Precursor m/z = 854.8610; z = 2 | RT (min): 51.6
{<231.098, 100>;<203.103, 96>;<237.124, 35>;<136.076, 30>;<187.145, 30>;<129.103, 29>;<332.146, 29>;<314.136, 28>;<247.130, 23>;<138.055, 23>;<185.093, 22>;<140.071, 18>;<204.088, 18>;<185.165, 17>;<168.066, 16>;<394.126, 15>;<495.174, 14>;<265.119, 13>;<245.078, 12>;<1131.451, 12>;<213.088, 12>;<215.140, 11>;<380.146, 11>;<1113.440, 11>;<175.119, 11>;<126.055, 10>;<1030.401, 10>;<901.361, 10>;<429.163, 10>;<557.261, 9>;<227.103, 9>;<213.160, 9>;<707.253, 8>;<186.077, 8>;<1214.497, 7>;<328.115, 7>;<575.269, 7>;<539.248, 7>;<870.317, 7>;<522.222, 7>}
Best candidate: TETYDDYKDETTID (probable, 90%)
Mods: none
Molecular formula: C72H105N15O33
Theoretical neutral mass: 1707.6999 Da
Mass error: +4.4 ppm
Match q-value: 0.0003
Precursor neutral mass: 1707.707 Da
Termini: one end was not made by the enzyme
Matched peaks: y2 = 247.130, b2 = 231.098, b3 = 332.146, b9 = 1131.451, b2-18 = 213.088, b3-18 = 314.136, b6-18 = 707.253, b7-18 = 870.317, b9-18 = 1113.440, a2 = 203.103, int. TI-28 = 187.145, int. TI = 215.140, int. TY-28 = 237.124, int. DE = 245.078, int. TY = 265.119, int. TYD = 380.146, int. YDD = 394.126, int. TYDD = 495.174, int. DDYK = 522.222, imm(Y) = 136.076

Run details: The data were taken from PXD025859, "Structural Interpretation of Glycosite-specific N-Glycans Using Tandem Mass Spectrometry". Sample details: organism: Mus musculus; material: brain; treatment: sialidase. The digesting enzyme was trypsin. Spectra were recorded on Orbitrap Fusion Lumos using HCD fragmentation.